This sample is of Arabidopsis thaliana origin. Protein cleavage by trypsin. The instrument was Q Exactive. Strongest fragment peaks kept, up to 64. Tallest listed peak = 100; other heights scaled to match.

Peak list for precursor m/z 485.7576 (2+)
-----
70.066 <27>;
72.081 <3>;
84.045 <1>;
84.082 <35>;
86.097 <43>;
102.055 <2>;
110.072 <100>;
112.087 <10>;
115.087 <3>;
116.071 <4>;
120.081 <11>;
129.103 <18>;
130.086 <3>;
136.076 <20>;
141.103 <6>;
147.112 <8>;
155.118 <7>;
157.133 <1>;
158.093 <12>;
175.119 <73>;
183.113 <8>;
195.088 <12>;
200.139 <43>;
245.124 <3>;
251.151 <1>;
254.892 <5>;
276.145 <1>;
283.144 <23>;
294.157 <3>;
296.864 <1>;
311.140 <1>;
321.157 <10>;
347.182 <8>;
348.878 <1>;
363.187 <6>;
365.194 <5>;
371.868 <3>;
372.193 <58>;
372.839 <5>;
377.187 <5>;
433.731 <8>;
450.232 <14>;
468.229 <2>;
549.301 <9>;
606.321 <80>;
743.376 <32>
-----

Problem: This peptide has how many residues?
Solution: 9 residues in total.

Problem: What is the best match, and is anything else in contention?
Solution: {"NIHGVSTSR": 0.99}

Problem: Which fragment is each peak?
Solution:
immonium H 110.072
y6 606.321
y1 175.119
y7^2+ 372.193
immonium L/I 86.097
a2 200.139
y7 743.376
y4 450.232
int HG 195.088
y1-NH3 158.093
immonium R-NH3 112.087
y5 549.301
b3-H2O 347.182
y7-H2O^2+ 363.187
b3 365.194
immonium V 72.081
y2-NH3 245.124
int HGV 294.157
int IH 251.151

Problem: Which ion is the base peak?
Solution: m/z 110.072 is assigned as immonium H, that is, the immonium ion of histidine.

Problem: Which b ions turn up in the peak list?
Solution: b3.